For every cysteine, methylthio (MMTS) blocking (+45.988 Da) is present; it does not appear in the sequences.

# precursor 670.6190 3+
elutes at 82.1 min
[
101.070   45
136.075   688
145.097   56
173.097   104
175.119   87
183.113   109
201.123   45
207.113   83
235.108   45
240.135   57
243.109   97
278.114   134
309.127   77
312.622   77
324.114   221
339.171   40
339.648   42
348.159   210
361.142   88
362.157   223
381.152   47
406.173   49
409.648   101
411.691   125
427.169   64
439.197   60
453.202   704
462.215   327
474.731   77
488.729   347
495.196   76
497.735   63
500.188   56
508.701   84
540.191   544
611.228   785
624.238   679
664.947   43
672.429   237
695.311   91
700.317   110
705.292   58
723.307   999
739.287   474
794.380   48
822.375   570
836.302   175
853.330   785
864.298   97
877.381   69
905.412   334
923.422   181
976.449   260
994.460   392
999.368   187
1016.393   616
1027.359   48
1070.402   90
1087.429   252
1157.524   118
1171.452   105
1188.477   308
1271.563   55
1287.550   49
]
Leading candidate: DAHGNEVVTAYNQASECR 99%
Elemental formula: C80H124N26O31S2 | Calculated mass: 2008.8367 Da | Precursor error: -0.8 ppm | Explained intensity: 85% | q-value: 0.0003 | Protein match: EGF-like domain-containing protein (HPBE_LOCUS12017, A0A183FUV5) | Precursor neutral mass: 2008.835 Da | Residues the ladder does not order: D1-G4, S15-E16
Fragment assignments: b(7)+ (723.307) | y(7)+ (853.330) | y(5)+ (611.228) | immonium Y (136.075) | b(6)+ (624.238) | y(8)+ (1016.393) | b(8)+ (822.375) | y(4)+ (540.191) | y(6)+ (739.287) | b(10)+ (994.460) | b(10)-H2O++ (488.729) | b(9)-H2O+ (905.412) | b(9)++ (462.215) | y(10)+ (1188.477) | b(10)-H2O+ (976.449) | y(9)+ (1087.429) | b(7)++ (362.157) | y(2)+ (324.114) | y(8)-NH3+ (999.368) | b(9)+ (923.422) | y(7)-NH3+ (836.302) | internal YN (278.114) | b(8)++ (411.691) | b(11)+ (1157.524) | b(13)++ (700.317) | internal VT-H2O (183.113) | y(10)-NH3+ (1171.452) | internal NQ (243.109) | a(7)+ (695.311) | y(9)-NH3+ (1070.402) | y(6)-H2O++ (361.142) | y(1)+ (175.119) | y(8)++ (508.701) | internal AY-CO (207.113) | b(6)++ (312.622) | b(5)+ (495.196) | y(7)++ (427.169) | b(10)++ (497.735) | b(7)-H2O+ (705.292) | y(8)-NH3++ (500.188) | b(12)+ (1271.563) | internal YNQ (406.173) | y(11)+ (1287.550) | a(8)+ (794.380) | b(4)+ (381.152) | internal AY (235.108) | immonium Q (101.070) | internal VT (201.123) | prec-NH3+++ (664.947)

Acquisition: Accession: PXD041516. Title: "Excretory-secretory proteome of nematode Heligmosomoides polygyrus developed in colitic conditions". Organism: Heligmosomoides polygyrus bakeri. L4 larvae collected 6 days post infection, cultured in vitro by sex; excretory-secretory proteins trypsin digested; LC-MS/MS on LTQ Orbitrap Elite (HCD); Mascot search against NCBInr Nematoda. Experimental condition: material: excretory-secretory products; time: L4 stage (6 days post infection). Proteolytic enzyme: trypsin. MS instrument: LTQ Orbitrap Elite.